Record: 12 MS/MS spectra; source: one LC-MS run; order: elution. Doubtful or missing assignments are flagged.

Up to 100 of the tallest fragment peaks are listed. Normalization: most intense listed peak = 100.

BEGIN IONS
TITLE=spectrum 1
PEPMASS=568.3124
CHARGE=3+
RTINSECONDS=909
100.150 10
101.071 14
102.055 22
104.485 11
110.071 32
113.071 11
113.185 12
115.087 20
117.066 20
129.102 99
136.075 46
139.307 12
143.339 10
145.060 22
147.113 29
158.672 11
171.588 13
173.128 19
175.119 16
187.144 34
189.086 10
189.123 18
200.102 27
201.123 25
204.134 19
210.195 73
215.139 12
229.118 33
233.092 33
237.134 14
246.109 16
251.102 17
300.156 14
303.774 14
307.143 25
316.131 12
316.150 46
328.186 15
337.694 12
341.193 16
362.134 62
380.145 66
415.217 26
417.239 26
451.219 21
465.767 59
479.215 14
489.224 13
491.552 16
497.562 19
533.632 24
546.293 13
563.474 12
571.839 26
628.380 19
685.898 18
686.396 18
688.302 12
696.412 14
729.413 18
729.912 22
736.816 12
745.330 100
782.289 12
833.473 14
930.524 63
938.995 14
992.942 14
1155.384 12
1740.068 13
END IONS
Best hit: SGTSDIVLPHK[Carbamidomethyl]VAHGK (prob. 0.70)
Neutral mass: 1701.915 Da
Peak annotations:
- 129.102: y1-H2O
- 930.524: y8
- 465.767: y8^2
- 316.150: int SDI
- 110.071: Imm-H
- 147.113: y1
- 415.217: int SDIV
- 571.839: y10^2
- 417.239: y7^2
- 145.060: b2
- 729.912: y13^2 iso1
- 117.066: a2
- 204.134: y2
- 628.380: y11^2
- 686.396: y12^2 iso1
- 685.898: y12^2
- 729.413: y13^2
- 246.109: b3
- 341.193: y3
- 328.186: int DIV
- 696.412: y6
- 833.473: y7

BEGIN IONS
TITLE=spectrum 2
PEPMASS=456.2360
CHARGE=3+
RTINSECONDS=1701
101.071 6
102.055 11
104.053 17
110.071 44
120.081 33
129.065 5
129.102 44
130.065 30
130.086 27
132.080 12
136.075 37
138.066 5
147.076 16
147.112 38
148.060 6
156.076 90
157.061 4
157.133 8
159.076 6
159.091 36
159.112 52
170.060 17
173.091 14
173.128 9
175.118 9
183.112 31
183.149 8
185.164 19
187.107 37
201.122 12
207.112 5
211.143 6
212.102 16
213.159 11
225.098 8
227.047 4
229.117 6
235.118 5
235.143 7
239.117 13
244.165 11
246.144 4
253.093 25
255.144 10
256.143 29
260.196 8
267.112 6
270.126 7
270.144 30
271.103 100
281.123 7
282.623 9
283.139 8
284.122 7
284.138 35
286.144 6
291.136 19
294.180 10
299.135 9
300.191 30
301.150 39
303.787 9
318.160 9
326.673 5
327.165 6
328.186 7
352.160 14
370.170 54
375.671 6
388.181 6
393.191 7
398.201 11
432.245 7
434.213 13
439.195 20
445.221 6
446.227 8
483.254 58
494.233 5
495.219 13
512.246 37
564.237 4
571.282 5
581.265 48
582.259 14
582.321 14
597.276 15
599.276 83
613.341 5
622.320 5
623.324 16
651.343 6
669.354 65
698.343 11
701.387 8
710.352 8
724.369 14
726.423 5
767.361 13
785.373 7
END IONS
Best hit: KGDPNSVSVLVDH (prob. 0.99)
Formula: C58H95N17O21
Error: -2.0 ppm
Intensity explained: 55%
Cleavages seen: 10 of 12
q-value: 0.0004
Neutral mass: 1365.686 Da
Specificity: one end was not made by the enzyme
Peak annotations:
- 271.103: y2
- 156.076: y1
- 599.276: b6
- 669.354: y6
- 483.254: y4
- 370.170: y3
- 159.112: int SV-CO
- 581.265: b6-H2O
- 110.071: Imm-H
- 301.150: b3
- 187.107: int SV
- 512.246: b5
- 300.191: int SVL
- 253.093: y2-H2O
- 185.164: int VL-CO
- 291.136: b6-H2O^2
- 212.102: int PN
- 582.321: y5
- 352.160: y3-H2O
- 495.219: b5-NH3
- 434.213: b9-NH3^2
- 767.361: b8-H2O
- 698.343: b7
- 213.159: int VL
- 398.201: b4
- 299.135: int PNS
- 283.139: b3-H2O
- 284.122: b3-NH3
- 328.186: int LVD
- 281.123: int PNS-H2O
- 393.191: b8^2
- 785.373: b8
- 388.181: int NSVS
- 651.343: y6-H2O
- 571.282: a6
- 494.233: b5-H2O
- 138.066: y1-H2O

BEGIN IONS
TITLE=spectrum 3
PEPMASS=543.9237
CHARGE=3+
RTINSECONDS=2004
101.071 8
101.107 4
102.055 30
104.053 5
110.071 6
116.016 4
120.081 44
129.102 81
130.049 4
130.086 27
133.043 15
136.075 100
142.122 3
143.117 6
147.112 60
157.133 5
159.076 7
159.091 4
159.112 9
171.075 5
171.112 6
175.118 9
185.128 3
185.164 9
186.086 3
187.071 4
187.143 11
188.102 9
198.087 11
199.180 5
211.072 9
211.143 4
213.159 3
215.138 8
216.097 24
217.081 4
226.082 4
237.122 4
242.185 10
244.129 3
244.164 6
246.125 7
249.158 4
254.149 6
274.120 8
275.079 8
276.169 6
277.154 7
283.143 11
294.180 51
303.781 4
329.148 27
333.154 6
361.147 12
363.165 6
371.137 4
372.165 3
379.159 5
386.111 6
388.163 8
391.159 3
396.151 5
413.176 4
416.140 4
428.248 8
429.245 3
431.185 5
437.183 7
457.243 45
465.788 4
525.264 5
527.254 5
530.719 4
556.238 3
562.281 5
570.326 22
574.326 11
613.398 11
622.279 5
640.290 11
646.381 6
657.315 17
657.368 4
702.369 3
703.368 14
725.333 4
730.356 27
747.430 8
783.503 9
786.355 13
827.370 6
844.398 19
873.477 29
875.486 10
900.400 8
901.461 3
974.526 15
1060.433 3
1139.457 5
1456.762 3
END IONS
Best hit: NALNNC[Carbamidomethyl]VNC[Carbamidomethyl]LPGQR (prob. 0.90)
Formula: C64H108N24O22S2
Error: -1.1 ppm
Intensity explained: 17%
Cleavages seen: 7 of 13
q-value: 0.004
Neutral mass: 1628.749 Da
Specificity: one end was not made by the enzyme
Peak annotations:
- 457.243: y4
- 730.356: y6
- 570.326: y5
- 844.398: y7
- 133.043: Imm-C(cam)
- 786.355: b7
- 175.118: y1
- 101.071: Imm-Q
- 900.400: b8
- 277.154: y5-NH3^2
- 827.370: y7-NH3
- 527.254: b5
- 186.086: b2
- 1060.433: b9

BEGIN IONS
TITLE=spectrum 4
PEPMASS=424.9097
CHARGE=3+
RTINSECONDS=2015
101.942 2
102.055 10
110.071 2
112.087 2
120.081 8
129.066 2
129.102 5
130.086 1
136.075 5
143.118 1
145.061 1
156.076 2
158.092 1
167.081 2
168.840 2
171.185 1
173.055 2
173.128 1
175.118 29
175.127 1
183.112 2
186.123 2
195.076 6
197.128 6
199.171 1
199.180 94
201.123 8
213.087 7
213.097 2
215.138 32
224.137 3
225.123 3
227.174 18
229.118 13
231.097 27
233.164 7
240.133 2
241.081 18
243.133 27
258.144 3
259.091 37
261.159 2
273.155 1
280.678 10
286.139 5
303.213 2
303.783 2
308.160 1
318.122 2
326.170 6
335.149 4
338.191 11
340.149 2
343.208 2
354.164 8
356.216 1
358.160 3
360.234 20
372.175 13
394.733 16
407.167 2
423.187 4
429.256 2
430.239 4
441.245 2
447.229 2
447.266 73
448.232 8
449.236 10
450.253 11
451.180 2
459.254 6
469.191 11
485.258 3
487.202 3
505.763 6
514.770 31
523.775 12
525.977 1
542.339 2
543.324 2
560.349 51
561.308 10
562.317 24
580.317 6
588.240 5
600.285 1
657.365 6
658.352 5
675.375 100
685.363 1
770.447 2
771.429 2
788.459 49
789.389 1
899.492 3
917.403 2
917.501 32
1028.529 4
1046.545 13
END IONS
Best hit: LLEEQE[Methyl]LTRK (prob. 0.80)
Neutral mass: 1271.707 Da
Peak annotations:
- 199.180: a2
- 788.459: y6
- 917.501: y7
- 514.770: y8-H2O^2
- 227.174: b2
- 394.733: y6^2
- 1046.545: y8
- 372.175: int LEE
- 523.775: y8^2
- 450.253: y7-H2O^2
- 102.055: Imm-E
- 354.164: int LEE-H2O
- 459.254: y7^2
- 580.317: y9^2
- 129.102: y1-H2O
- 1028.529: y8-H2O
- 899.492: y7-H2O
- 485.258: b4
- 770.447: y6-H2O
- 303.213: y2
- 112.087: Imm-R-NH3
- 771.429: y6-NH3
- 356.216: b3
- 130.086: y1-NH3

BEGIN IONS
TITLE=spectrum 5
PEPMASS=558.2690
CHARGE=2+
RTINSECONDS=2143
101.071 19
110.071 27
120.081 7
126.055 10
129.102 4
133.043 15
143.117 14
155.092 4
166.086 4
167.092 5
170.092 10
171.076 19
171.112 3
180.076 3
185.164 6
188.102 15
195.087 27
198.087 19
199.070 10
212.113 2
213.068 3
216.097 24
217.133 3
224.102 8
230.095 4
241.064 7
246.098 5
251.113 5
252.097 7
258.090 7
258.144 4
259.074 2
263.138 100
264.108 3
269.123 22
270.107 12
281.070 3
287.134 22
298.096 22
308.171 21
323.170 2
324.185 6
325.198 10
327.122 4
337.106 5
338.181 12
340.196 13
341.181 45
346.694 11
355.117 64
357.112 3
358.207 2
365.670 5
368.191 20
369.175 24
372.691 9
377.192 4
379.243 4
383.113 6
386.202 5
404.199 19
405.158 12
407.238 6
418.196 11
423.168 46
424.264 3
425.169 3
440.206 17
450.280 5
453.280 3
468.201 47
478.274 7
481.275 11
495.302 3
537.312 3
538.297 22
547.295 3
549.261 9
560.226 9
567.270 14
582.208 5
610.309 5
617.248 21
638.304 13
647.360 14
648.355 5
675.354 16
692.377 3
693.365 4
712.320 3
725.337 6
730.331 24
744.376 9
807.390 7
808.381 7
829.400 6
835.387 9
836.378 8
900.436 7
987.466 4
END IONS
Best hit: QSAVIGHC[Carbamidomethyl]PF (prob. 0.99)
Formula: C49H74N14O14S
Error: +0.4 ppm
Intensity explained: 67%
Cleavages seen: 9 of 9
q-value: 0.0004
Neutral mass: 1114.523 Da
Specificity: one end was not made by the enzyme
Peak annotations:
- 263.138: y2
- 355.117: int GHC[Carbamidomethyl]
- 468.201: int IGHC[Carbamidomethyl]
- 423.168: y3
- 110.071: Imm-H
- 195.087: int GH
- 216.097: b2
- 369.175: b4-NH3
- 730.331: y6
- 298.096: int HC[Carbamidomethyl]
- 287.134: b3
- 269.123: b3-H2O
- 538.297: b6-H2O
- 617.248: y5
- 308.171: int IGH
- 368.191: b4-H2O
- 198.087: b2-H2O
- 101.071: a1
- 675.354: b7-H2O
- 188.102: a2
- 133.043: Imm-C(cam)
- 143.117: int AV-CO
- 338.181: b7-H2O^2
- 405.158: y3-H2O
- 270.107: b3-NH3
- 418.196: b8-H2O^2
- 481.275: b5-H2O
- 199.070: b2-NH3
- 560.226: y4
- 549.261: p-H2O^2
- 835.387: b8-H2O
- 900.436: y8
- 258.090: int C[Carbamidomethyl]P
- 120.081: Imm-F
- 407.238: int VIGH
- 829.400: y7
- 386.202: b4
- 167.092: int GH-CO
- 365.670: y6^2
- 230.095: int C[Carbamidomethyl]P-CO
- 987.466: y9
- 258.144: int SAV
- 166.086: y1
- 693.365: b7
- 171.112: int AV
- 358.207: a4

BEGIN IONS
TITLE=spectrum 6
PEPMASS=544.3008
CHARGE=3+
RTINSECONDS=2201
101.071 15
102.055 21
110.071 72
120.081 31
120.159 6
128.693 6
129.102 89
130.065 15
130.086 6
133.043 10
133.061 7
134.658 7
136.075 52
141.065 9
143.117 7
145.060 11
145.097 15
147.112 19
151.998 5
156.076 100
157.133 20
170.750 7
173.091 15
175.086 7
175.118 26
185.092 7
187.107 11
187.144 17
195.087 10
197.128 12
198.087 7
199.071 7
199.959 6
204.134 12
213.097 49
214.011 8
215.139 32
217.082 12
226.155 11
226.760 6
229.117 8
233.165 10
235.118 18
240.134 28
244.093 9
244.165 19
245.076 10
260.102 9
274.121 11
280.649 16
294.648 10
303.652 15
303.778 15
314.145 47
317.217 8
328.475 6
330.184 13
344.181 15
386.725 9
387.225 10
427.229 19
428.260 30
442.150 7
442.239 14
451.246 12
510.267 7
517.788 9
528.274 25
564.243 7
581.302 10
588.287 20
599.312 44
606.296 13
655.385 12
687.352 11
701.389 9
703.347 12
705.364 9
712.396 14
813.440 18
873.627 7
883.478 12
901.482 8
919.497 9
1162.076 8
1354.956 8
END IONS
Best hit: EKNPHVITIATLTGH (prob. 0.99)
Formula: C72H119N21O22
Error: -2.0 ppm
Intensity explained: 50%
Cleavages seen: 10 of 14
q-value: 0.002
Neutral mass: 1629.881 Da
Specificity: one end was not made by the enzyme
Peak annotations:
- 156.076: y1
- 110.071: Imm-H
- 213.097: y2
- 314.145: y3
- 599.312: y6
- 215.139: int IT
- 240.134: b2-H2O
- 528.274: y5
- 102.055: a1
- 588.287: b5-H2O
- 427.229: y4
- 813.440: y8
- 235.118: int PH
- 187.144: int IT-CO
- 303.652: b5^2
- 173.091: int AT
- 344.181: b6-H2O^2
- 145.097: int AT-CO
- 712.396: y7
- 606.296: b5
- 451.246: b8-H2O^2
- 197.128: int IT-H2O
- 687.352: b6-H2O
- 195.087: y2-H2O
- 387.225: int TIAT
- 581.302: y6-H2O
- 294.648: b5-H2O^2
- 701.389: b13-NH3^2
- 919.497: b8
- 705.364: b6
- 901.482: b8-H2O
- 510.267: y5-H2O

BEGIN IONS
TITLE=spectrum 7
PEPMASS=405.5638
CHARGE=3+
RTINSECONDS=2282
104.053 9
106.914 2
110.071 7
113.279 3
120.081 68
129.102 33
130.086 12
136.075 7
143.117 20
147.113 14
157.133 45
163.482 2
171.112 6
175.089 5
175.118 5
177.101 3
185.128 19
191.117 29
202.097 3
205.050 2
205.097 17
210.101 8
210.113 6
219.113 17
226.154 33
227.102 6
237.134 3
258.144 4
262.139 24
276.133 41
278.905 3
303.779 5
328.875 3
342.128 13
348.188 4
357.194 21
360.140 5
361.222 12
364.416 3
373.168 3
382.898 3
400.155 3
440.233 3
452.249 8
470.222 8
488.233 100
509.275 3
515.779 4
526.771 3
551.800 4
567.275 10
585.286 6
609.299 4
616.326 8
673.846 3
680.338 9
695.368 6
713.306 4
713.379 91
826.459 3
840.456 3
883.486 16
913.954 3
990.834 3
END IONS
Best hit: no confident match
Neutral mass: 1213.670 Da

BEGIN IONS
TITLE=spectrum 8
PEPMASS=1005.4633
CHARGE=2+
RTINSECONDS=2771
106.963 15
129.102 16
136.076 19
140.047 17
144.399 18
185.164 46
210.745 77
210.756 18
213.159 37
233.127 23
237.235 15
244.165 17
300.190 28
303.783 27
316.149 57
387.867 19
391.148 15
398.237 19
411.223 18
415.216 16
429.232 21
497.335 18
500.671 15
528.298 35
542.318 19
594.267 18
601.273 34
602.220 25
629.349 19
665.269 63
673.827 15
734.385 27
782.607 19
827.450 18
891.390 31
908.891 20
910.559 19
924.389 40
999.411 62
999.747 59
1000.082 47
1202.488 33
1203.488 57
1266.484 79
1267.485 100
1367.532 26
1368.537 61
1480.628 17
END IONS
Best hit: LVSLDITPC[Carbamidomethyl]SEQPC[Carbamidomethyl]NM[Oxidation]K picked at isotope +2 (prob. 0.75) / LVSLDITPC[Carbamidomethyl]SEQP[Oxidation]C[Carbamidomethyl]NMK picked at isotope +2 (prob. 0.15)
Same sequence; the site is what is uncertain.
Neutral mass: 2008.912 Da (M+2 peak)
Peak annotations for the first candidate:
- 1267.485: y10 iso1
- 1266.484: y10
- 665.269: y5
- 1368.537: y11 iso1
- 1203.488: y10-CH4SO iso1
- 316.149: int SLD
- 185.164: a2
- 213.159: b2
- 528.298: b5
- 601.273: y5-CH4SO
- 1202.488: y10-CH4SO
- 300.190: b3
- 1367.532: y11
- 602.220: int PC[Carbamidomethyl]SEQ
- 429.232: int SLDI
- 1480.628: y12
- 129.102: y1-H2O
- 415.216: int VSLD

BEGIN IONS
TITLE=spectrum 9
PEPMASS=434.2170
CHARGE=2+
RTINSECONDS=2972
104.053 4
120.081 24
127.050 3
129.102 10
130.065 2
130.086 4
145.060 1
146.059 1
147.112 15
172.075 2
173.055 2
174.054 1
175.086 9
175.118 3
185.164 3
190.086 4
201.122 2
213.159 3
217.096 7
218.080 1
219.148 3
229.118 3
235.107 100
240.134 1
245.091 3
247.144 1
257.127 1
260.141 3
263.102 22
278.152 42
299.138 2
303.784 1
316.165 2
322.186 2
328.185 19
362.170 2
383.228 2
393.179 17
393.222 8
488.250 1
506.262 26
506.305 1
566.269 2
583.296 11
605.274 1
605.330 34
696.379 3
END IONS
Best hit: DFVLDMK (prob. 0.99)
Formula: C39H62N8O12S
Error: -1.5 ppm
Intensity explained: 82%
Cleavages seen: 5 of 6
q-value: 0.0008
Neutral mass: 866.419 Da
Specificity: one end was not made by the enzyme
Peak annotations:
- 235.107: a2
- 278.152: y2
- 605.330: y5
- 506.262: y4
- 120.081: Imm-F
- 263.102: b2
- 328.185: int VLD
- 393.179: y3
- 147.112: y1
- 129.102: y1-H2O
- 104.053: Imm-M
- 130.086: y1-NH3
- 213.159: int VL
- 185.164: int VL-CO
- 260.141: y2-H2O
- 245.091: b2-H2O
- 229.118: int LD
- 219.148: int FV-CO
- 362.170: b3
- 201.122: int LD-CO
- 488.250: y4-H2O
- 247.144: int FV

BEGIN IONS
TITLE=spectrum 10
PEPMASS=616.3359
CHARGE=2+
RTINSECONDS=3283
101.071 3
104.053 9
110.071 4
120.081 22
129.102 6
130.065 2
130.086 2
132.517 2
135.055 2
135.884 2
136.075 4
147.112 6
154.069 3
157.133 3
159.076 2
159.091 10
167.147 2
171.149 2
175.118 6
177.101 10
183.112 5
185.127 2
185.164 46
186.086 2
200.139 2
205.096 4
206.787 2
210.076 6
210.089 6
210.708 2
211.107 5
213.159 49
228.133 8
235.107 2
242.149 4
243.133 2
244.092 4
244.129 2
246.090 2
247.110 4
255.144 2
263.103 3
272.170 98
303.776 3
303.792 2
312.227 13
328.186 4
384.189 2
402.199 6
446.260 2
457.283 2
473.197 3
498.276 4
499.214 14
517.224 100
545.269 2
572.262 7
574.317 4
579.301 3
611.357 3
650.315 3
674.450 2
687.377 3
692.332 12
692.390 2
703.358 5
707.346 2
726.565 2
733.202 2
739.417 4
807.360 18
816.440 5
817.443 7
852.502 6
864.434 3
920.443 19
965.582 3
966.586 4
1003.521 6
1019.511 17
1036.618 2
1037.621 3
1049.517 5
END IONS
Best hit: LVVIDFASDPR (prob. 0.99)
Formula: C56H90N14O17
Error: -2.9 ppm
Intensity explained: 47%
Cleavages seen: 7 of 10
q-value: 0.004
Neutral mass: 1230.657 Da
Specificity: one end was not made by the enzyme
Peak annotations:
- 272.170: y2
- 213.159: b2
- 185.164: a2
- 120.081: Imm-F
- 920.443: y8
- 807.360: y7
- 1019.511: y9
- 312.227: b3
- 692.332: y6
- 175.118: y1
- 328.186: int VID
- 263.103: int DF
- 255.144: y2-NH3
- 545.269: y5
- 235.107: int DF-CO
- 159.076: int AS

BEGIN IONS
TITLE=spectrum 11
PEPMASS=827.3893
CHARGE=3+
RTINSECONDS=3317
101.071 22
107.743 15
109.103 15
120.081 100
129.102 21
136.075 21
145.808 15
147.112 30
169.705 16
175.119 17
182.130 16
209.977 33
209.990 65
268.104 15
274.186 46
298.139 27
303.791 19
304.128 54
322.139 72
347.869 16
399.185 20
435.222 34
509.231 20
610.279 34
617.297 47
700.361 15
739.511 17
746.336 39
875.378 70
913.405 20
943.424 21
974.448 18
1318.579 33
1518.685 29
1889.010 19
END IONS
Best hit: SSFIPAETQTVTDQVEEGGNDVR picked at isotope +1 (prob. 0.90)
Formula: C103H163N29O42
Intensity explained: 59%
Cleavages seen: 10 of 22
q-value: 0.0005
Neutral mass: 2479.146 Da (M+1 peak)
Peak annotations:
- 120.081: Imm-F
- 322.139: b3
- 875.378: y8
- 304.128: b3-H2O
- 617.297: y6
- 274.186: y2
- 746.336: y7
- 435.222: b4
- 1318.579: y12
- 1518.685: y14
- 298.139: int PAE
- 101.071: Imm-Q
- 399.185: int PAET
- 974.448: y9
- 175.119: y1

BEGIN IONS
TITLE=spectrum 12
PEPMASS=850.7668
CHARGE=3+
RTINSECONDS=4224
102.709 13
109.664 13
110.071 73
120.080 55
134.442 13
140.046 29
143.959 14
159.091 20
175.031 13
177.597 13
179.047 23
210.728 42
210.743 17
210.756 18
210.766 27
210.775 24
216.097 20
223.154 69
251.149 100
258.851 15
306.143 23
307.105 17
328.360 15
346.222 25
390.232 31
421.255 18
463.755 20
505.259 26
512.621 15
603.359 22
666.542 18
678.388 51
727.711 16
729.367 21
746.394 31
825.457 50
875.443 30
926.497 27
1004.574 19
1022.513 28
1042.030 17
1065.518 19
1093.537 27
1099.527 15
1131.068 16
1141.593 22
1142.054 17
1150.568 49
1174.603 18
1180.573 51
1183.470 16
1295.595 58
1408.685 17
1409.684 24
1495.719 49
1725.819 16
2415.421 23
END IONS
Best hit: HLLGSIGFTQSLDSAFEQLDKDK picked at isotope +1 (prob. 0.99)
Formula: C113H177N29O38
Intensity explained: 62%
Cleavages seen: 15 of 22
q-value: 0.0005
Neutral mass: 2549.279 Da (M+1 peak)
Peak annotations:
- 251.149: b2
- 110.071: Imm-H
- 223.154: a2
- 1295.595: y11
- 120.080: Imm-F
- 1180.573: y10
- 678.388: b7
- 825.457: b8
- 1495.719: y13
- 390.232: y3
- 746.394: y6
- 875.443: y7
- 1022.513: y8
- 1093.537: y9
- 926.497: b9
- 505.259: y4
- 346.222: b3-H2O
- 1409.684: y12 iso1
- 306.143: int GFT
- 1141.593: b11
- 603.359: b6-H2O
- 729.367: y6-NH3
- 216.097: int QS
- 463.755: b9^2
- 421.255: b4
- 1408.685: y12

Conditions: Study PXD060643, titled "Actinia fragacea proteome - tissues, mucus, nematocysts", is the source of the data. The analysed material came from Actinia fragacea. Experimental condition: extract: SDT buffer protein extract, trypsin digest. Digestion enzyme: trypsin. The instrument was Q Exactive HF, and the fragmentation method was HCD.